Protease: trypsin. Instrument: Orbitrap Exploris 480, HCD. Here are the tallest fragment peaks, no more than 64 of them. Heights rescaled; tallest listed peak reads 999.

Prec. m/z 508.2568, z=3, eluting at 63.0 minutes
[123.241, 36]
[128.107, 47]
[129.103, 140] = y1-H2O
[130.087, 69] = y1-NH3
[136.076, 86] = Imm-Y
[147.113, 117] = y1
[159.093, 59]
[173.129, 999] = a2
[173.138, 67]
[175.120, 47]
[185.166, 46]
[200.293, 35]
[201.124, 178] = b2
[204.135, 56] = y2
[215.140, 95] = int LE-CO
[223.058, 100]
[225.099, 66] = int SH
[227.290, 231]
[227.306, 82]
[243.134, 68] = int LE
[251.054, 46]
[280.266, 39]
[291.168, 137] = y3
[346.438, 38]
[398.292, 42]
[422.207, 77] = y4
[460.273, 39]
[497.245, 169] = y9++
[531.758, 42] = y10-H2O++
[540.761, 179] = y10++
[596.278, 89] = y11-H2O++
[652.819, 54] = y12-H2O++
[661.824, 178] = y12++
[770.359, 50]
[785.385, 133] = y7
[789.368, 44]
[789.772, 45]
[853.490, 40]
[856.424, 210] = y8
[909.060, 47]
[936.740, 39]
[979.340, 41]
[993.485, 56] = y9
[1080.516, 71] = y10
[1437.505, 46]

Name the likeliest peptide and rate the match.
1. SILESHASYLMSGK (confidence 99%)

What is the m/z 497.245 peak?
The peak at m/z 497.245 is y9++: the last 9 residues (HASYLMSGK), charge 2+.

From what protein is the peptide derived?
RIC1 C-terminal alpha solenoid region domain-containing protein (C24_LOCUS16402, A0A5S9XMS9), residues 978 to 991; it is shared, with other genes numbering 8.

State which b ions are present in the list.
b2.